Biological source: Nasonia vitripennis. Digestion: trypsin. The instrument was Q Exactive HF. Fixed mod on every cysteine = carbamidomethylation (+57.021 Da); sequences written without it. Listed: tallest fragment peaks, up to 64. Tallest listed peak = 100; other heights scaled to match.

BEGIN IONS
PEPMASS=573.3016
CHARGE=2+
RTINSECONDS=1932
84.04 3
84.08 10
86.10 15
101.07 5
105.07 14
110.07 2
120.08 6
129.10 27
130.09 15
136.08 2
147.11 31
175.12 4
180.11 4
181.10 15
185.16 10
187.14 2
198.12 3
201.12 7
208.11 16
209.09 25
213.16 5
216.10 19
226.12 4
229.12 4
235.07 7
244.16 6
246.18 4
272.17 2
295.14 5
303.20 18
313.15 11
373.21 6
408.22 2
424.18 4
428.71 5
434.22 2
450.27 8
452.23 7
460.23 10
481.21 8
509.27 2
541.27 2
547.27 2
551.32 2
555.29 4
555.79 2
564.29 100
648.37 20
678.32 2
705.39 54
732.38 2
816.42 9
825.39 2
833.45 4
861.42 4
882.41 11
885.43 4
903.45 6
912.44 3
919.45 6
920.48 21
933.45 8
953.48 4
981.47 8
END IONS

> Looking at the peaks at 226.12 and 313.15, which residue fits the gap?
The peaks are 87.03 apart, matching serine (S) with residue mass 87.03.

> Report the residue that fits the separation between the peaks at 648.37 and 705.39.
With a residue mass of 57.02, glycine (G) matches the gap of 57.02.

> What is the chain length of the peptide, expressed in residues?
Length: 11 residues.

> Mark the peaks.
147.11 is y1; 246.18 is y2; 303.20 is y3; 450.27 is y4; 551.32 is y5; 648.37 is y6; 705.39 is y7; 833.45 is y8; 920.48 is y9; 509.27 is y10++; 226.12 is b2; 313.15 is b3; 129.10 is y1-H2O; 130.09 is y1-NH3; 816.42 is y8-NH3; 408.22 is y8-H2O++; 903.45 is y9-NH3; 452.23 is y9-NH3++; 208.11 is b2-H2O; 209.09 is b2-NH3; 295.14 is b3-H2O; 424.18 is b4-NH3; 481.21 is b5-NH3; 678.32 is b7-H2O; 825.39 is b8-H2O; 882.41 is b9-H2O; 101.07 is a1; 198.12 is a2; 564.29 is parent-H2O++; 216.10 is internal SQ; 84.04 is imm Q-NH3; 84.08 is imm K-NH3; 120.08 is imm F

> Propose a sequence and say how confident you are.
#1 QPSQGPTFGVK (99%)

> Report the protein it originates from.
C-1-tetrahydrofolate synthase, cytoplasmic (A0A7M7QCK2), residues 427 to 437 (other genes whose proteins hold it: 1).